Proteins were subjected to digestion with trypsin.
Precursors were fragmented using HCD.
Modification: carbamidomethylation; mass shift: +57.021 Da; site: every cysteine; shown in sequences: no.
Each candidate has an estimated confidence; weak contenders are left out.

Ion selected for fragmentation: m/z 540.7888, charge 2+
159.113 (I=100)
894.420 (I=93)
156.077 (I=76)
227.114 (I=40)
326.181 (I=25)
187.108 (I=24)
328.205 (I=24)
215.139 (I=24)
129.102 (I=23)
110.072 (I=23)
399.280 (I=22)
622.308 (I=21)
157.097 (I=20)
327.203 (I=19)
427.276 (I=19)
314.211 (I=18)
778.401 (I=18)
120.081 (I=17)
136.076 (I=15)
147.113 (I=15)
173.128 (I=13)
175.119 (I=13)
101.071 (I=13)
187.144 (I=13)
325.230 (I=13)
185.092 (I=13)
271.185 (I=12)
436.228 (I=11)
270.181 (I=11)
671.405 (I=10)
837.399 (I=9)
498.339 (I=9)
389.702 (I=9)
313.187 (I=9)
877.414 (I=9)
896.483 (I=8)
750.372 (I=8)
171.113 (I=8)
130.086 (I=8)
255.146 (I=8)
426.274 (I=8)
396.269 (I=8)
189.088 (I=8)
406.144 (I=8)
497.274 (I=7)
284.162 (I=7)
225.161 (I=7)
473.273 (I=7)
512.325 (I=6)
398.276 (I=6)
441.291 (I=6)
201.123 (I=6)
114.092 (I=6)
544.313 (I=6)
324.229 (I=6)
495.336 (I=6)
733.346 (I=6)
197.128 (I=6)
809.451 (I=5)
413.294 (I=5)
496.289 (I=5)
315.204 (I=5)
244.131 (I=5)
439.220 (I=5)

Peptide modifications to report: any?
Negative.

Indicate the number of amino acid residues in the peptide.
Length: 10 residues.

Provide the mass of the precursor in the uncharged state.
M = (m/z − 1.00728) × 2 = 1079.563 Da.

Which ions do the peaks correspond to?
y1 (156.077), H immonium (110.072), a2 (157.097), Q immonium (101.071), b2 (185.092), y8 (896.483), y2 (255.146), y9++ (497.274), y7 (809.451), y4 (496.289), a3 (244.131)

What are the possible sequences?
SPSALELQVH
Match probability: 99%

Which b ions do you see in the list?
b2.